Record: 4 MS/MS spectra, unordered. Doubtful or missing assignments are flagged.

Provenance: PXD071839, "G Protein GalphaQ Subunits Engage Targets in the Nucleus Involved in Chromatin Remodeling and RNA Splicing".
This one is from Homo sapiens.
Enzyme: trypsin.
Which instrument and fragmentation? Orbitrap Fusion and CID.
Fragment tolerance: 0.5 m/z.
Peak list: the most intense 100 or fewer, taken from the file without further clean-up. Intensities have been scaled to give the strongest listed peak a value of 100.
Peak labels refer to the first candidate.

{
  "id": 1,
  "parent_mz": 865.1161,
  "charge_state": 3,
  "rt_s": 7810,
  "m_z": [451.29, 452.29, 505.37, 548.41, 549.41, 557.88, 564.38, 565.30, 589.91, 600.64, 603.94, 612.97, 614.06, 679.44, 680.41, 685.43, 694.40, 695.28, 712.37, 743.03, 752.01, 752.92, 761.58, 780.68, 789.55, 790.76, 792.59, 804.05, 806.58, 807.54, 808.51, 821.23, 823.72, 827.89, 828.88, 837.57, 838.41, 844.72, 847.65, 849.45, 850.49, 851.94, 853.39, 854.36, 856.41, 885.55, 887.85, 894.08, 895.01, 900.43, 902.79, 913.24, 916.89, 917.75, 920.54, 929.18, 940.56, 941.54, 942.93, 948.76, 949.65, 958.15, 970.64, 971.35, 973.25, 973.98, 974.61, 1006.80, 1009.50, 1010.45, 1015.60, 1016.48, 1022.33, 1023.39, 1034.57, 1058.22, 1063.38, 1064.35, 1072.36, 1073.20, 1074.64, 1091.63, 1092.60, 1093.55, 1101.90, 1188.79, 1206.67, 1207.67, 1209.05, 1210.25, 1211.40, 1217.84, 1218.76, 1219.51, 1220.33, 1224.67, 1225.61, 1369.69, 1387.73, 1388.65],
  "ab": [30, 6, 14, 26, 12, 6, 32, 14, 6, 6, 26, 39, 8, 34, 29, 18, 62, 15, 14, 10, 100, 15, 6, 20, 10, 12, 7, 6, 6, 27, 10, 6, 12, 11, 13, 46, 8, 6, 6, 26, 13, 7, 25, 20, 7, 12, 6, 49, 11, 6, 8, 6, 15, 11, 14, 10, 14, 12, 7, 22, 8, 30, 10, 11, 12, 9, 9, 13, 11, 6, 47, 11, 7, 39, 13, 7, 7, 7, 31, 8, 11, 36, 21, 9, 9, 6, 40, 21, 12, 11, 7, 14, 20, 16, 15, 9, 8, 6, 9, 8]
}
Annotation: 451.29 y1 +K[+304.2071], 564.38 y2 +L, 679.44 y3 +D, 807.54 y4 +Q, 920.54 y5 +L, 1034.57 y6 +N, 1091.63 y7 +G, 1206.67 y8 +N[+0.9840], 603.94 y8++, 712.37 b3 +[+304.2071]-LFF, 849.45 b4 +H, 1009.50 b5 +C[+57.0215], 505.37 b5++, 1224.67 b7 +SQ, 612.97 b7++, 1387.73 b8 +Y, 752.01 b9++ +N[+0.9840], 780.68 b10++ +G, 837.57 b11++ +N, 894.08 b12++ +L, 958.15 b13++ +Q, 1015.60 b14++ +D, 1072.36 b15++ +L, 1074.64 y7-NH3, 743.03 b9-H2O++, 685.43 y9++ or b8-H2O++, 694.40 b8++ or b3-H2O, 452.29 y1 isotope, 808.51 y4 isotope, 850.49 b4 isotope, 1010.45 b5 isotope, 1092.60 y7 isotope, 1207.67 y8 isotope, 1225.61 b7 isotope, 1388.65 b8 isotope
Top candidate: [+304.2071]-LFFHC[+57.0215]SQYN[+0.9840]GNLQDLK[+304.2071] (secure)
Chemical formula: C105[13C]14H179N25[15N]4O33S; From protein: Cold shock domain-containing protein E1 (CSDE1, O75534)

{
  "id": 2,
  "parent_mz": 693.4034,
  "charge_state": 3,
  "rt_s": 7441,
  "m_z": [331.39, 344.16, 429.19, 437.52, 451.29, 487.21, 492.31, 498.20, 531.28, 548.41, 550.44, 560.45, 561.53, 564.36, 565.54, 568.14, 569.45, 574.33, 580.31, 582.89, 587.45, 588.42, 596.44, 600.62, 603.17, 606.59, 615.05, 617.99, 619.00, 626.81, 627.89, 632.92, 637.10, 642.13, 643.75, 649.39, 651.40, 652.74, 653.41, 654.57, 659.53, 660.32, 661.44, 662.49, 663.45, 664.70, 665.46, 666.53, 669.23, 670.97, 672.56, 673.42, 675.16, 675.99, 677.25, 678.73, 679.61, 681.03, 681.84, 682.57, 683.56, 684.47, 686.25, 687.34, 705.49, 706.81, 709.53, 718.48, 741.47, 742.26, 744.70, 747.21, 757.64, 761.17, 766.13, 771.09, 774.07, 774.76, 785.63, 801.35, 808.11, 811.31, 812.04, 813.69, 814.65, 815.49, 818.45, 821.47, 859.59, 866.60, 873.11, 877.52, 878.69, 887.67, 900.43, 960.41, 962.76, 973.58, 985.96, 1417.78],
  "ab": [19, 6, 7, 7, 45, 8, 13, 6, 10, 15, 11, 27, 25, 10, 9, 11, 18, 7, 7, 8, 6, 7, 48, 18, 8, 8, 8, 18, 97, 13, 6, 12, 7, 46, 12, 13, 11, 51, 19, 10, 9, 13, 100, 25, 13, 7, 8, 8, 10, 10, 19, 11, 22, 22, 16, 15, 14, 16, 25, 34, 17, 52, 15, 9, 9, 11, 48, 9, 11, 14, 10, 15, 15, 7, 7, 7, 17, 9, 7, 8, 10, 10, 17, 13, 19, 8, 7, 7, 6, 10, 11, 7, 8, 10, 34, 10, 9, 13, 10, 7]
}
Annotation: 451.29 y1 +K[+304.2071], 564.36 y2 +L, 661.44 y3 +P, 331.39 y3++, 887.67 y5 +LI, 705.49 b4, 877.52 b6 +N[+0.9840]G, 596.44 b9++ +QGE, 652.74 b10++ +L, 1417.78 b11 +I, 709.53 b11++, 588.42 b3-H2O, 587.45 b9-H2O++, 662.49 y3 isotope
Top candidate: [+304.2071]-ETAVN[+0.9840]GQGELIPLK[+304.2071] (favoured)

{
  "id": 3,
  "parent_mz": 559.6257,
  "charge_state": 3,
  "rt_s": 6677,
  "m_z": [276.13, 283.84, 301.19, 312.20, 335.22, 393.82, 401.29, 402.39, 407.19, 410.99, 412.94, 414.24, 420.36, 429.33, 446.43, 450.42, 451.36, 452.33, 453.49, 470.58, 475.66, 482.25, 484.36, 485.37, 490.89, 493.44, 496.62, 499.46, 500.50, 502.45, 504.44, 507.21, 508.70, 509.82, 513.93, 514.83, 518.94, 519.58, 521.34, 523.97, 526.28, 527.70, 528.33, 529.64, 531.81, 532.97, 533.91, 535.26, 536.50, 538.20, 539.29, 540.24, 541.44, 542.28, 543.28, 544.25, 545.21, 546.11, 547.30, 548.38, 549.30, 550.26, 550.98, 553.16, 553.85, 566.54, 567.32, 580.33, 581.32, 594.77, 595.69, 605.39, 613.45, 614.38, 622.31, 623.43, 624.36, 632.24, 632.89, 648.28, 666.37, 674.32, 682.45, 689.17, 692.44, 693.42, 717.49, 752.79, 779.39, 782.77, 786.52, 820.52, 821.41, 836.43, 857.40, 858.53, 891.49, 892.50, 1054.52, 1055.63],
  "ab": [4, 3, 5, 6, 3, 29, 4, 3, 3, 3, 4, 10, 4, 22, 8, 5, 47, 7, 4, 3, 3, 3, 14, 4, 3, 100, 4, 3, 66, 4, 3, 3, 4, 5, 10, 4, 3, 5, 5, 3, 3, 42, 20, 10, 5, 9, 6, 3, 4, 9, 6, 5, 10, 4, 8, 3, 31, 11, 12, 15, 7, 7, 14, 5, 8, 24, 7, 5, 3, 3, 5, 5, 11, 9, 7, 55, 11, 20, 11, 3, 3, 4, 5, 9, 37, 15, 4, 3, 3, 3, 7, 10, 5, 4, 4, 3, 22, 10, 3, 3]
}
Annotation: 451.36 y1 +K[+304.2071], 566.54 y2 +D, 623.43 y3 +G, 786.52 y4 +Y, 393.82 y4++, 429.33 y5++ +A, 493.44 y6++ +Q, 632.24 y8++ +MF, 689.17 y9++ +I, 301.19 b3 +TAQ, 414.24 b4 +I, 545.21 b5 +M, 692.44 b6 +F, 820.52 b7 +Q, 891.49 b8 +A, 446.43 b8++, 1054.52 b9 +Y, 527.70 b9++, 548.38 y2-H2O, 484.36 y6-H2O++, 547.30 b10-H2O++, 553.85 prec-H2O+++, 452.33 y1 isotope, 546.11 b5 isotope, 549.30 y2-H2O isotope, 624.36 y3 isotope, 693.42 b6 isotope, 821.41 b7 isotope, 892.50 b8 isotope
Top candidate: TAQIMFQAYGDK[+304.2071] (secure)
Chemical formula: C69[13C]7H118N16[15N]2O22S; From protein: Acetyl-CoA carboxylase 1 (ACACA, Q13085)

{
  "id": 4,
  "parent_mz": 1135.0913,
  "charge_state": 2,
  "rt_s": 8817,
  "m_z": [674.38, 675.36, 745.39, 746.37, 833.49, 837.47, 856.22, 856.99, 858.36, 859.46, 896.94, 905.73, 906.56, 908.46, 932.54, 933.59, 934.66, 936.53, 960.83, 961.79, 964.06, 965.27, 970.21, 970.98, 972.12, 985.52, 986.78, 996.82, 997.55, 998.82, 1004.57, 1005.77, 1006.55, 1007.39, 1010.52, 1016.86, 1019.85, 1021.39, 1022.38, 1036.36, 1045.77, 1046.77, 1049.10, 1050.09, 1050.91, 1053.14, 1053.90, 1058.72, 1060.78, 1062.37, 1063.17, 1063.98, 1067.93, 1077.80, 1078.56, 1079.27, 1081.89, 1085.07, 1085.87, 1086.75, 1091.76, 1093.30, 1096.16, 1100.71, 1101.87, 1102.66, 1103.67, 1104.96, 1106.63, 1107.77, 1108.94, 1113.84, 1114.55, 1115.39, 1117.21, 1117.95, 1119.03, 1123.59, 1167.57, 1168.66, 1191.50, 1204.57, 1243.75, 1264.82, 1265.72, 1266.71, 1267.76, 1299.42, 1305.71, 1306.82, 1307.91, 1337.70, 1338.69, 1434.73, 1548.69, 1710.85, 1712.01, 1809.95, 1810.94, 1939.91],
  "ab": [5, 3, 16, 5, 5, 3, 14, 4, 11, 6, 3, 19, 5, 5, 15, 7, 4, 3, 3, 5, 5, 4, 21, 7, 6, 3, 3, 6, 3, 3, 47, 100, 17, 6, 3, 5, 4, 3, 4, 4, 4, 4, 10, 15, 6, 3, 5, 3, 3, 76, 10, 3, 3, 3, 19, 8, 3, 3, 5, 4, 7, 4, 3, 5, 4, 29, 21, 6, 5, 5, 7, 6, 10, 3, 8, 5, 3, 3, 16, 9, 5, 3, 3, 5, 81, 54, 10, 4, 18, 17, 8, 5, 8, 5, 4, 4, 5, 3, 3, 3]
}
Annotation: 1004.57 y9, 1167.57 y10 +Y, 1337.70 y12 +GL, 833.49 b5, 932.54 b6 +V, 1102.66 b8 +GL, 1265.72 b9 +Y, 1710.85 b13, 1809.95 b14 +V, 933.59 b6 isotope, 1103.67 b8 isotope, 1168.66 y10 isotope, 1266.71 b9 isotope, 1712.01 b13 isotope, 1810.94 b14 isotope
Top candidate: [+304.2071]-LDN[+0.9840]GQVGLYPANYVEAIQ (favoured) / [+304.2071]-LDNGQ[+0.9840]VGLYPANYVEAIQ (outside chance)